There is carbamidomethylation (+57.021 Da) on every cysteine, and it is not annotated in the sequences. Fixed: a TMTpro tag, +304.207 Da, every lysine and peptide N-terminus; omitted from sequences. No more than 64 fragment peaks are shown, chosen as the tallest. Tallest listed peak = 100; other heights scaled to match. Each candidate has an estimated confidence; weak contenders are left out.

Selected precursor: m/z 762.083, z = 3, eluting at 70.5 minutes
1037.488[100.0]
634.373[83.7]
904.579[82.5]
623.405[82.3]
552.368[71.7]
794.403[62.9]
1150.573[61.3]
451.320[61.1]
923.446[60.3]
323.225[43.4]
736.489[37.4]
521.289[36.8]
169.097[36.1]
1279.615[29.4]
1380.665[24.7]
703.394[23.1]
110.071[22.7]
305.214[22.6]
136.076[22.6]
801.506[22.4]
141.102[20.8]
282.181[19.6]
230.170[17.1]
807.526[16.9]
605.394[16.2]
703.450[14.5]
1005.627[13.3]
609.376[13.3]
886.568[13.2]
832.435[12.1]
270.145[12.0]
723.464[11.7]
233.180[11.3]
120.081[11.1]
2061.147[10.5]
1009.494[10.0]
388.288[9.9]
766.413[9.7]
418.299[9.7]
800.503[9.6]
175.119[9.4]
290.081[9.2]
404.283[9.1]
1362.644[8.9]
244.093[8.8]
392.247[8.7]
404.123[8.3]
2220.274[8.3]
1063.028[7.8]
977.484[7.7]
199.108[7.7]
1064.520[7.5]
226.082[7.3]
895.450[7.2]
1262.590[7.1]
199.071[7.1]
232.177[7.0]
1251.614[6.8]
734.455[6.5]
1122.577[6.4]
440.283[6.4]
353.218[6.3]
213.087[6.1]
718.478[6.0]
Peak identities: 451.320 y1 +K, 552.368 y2 +T, 623.405 y3 +A, 736.489 y4 +L, 807.526 y5 +A, 904.579 y6 +P, 1005.627 y7 +T, 392.247 b1 +S, 521.289 b2 +E, 634.373 b3 +L, 794.403 b4 +C, 923.446 b5 +E, 1037.488 b6 +N, 1150.573 b7 +L, 1279.615 b8 +E, 1380.665 b9 +T, 605.394 y3-H2O, 718.478 y4-H2O, 886.568 y6-H2O, 1262.590 b8-NH3, 1362.644 b9-H2O, 766.413 a4, 895.450 a5, 1009.494 a6, 1122.577 a7, 1251.614 a8, 141.102 internal-PA-CO, 169.097 internal-PA, 199.108 internal-TP, 226.082 internal-EN-H2O, 244.093 internal-EN, 270.145 internal-TPA, 282.181 internal-PAL, 290.081 internal-CE, 353.218 internal-PALA, 404.123 internal-CEN, 305.214 whole tag
Sequence: SELCENLETPALATK (prob. 0.99)
PTMs: only the fixed ones | Elemental formula: C86[13C]14H168N20[15N]4O33S | Theoretical neutral mass: 2283.2277 Da | Intensity explained: 76% | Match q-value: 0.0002 | From protein: Metabotropic glutamate receptor 4 (Grm4, P31423) | Organism: Rattus norvegicus | Precursor neutral mass: 2283.227 Da | Residues the ladder does not order: none

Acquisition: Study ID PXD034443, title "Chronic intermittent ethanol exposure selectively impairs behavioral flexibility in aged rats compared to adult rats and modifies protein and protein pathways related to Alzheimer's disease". Source species: Rattus norvegicus. Protein digestion was performed with trypsin. Instrument = Q Exactive HF.